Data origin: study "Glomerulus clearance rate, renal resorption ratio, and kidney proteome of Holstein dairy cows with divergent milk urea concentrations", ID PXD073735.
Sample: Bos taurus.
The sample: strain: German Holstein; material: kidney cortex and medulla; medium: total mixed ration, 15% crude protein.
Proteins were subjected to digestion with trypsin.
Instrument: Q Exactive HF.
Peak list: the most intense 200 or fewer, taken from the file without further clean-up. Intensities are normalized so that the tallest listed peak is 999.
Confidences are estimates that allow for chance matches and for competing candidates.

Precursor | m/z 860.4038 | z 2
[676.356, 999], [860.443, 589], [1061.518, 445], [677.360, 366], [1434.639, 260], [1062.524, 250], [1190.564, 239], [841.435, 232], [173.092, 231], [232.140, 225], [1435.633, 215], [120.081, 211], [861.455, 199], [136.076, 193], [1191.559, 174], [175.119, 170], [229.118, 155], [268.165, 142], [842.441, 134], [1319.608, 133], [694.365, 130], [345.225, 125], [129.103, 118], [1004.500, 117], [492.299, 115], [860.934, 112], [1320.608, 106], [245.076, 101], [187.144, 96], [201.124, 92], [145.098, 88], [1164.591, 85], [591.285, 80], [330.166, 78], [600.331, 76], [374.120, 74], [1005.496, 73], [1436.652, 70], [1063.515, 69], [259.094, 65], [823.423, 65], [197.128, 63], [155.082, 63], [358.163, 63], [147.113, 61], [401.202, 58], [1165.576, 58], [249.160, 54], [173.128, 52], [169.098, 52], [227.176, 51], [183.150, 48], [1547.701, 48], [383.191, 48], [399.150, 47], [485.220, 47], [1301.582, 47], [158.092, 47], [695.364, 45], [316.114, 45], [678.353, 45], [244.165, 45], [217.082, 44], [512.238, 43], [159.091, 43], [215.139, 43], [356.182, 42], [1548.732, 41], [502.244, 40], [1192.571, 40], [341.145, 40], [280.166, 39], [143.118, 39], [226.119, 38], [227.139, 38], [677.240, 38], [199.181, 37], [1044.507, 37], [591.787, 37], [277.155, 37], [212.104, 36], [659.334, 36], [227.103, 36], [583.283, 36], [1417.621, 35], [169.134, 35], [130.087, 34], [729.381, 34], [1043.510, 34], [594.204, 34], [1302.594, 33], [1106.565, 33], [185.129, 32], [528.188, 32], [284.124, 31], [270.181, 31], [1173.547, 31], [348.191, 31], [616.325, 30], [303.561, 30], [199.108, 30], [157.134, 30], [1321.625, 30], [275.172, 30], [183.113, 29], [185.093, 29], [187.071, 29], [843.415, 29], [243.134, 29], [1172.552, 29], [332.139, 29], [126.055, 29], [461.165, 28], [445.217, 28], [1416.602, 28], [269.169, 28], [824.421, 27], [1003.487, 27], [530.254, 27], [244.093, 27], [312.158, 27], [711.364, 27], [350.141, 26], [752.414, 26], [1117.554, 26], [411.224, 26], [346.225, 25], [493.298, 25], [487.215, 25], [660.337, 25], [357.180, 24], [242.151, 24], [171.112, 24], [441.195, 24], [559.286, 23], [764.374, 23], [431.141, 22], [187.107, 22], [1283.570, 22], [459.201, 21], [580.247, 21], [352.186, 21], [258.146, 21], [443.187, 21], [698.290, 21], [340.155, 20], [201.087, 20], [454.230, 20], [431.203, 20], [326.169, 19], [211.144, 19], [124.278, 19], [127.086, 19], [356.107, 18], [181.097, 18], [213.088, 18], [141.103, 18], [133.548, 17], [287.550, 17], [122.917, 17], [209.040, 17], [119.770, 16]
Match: ATIDEEGYFW(+15.99)FLGR 90%
Formula: C81H110N18O24; Monoisotopic mass: 1718.7940 Da; Error: -0.6 ppm; Backbone bonds with an ion: 12 of 13; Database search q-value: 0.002; From protein: Acyl-coenzyme A synthetase ACSM1, mitochondrial (ACSM1, Q9BEA2); Protein positions: 454-467; Order taken from the database: A1-T2
Assigned peaks:
ion	m/z
immonium F	120.081
immonium Y	136.076
int(LG-CO)	143.118
a2	145.098
b2-H2O	155.082
y1-NH3	158.092
immonium W	159.091
int(LG)	171.112
b2	173.092
y1	175.119
int(EG)	187.071
int(TI-CO)	187.144
int(TI-H2O)	197.128
int(ID-CO)	201.124
int(TI)	215.139
int(DE-CO)	217.082
int(ID)	229.118
y2	232.140
int(DE)	245.076
int(EE)	259.094
b3-H2O	268.165
b3-H2O M+1	269.169
int(TID-H2O)	312.158
int(EEG)	316.114
int(TID)	330.166
y3	345.225
y3 M+1	346.225
int(DEE-H2O)	356.107
int(IDE)	358.163
int(DEE)	374.120
b4-H2O	383.191
b4	401.202
int(DEEG)	431.141
y4	492.299
y4 M+1	493.298
b5-H2O	512.238
b5	530.254
y5	694.365
y5 M+1	695.364
b7-H2O	698.290
y6	841.435
y6 M+1	842.441
y7	1004.500
y7 M+1	1005.496
y8-NH3	1044.507
y8	1061.518
y8 M+1	1062.524
y9-H2O	1172.552
y9-NH3	1173.547
y9	1190.564
y9 M+1	1191.559
y9 M+2	1192.571
y10-H2O	1301.582
y10-H2O M+1	1302.594
y10	1319.608
y10 M+1	1320.608
y11-H2O	1416.602
y11-NH3	1417.621
y11	1434.639
y11 M+1	1435.633
y12	1547.701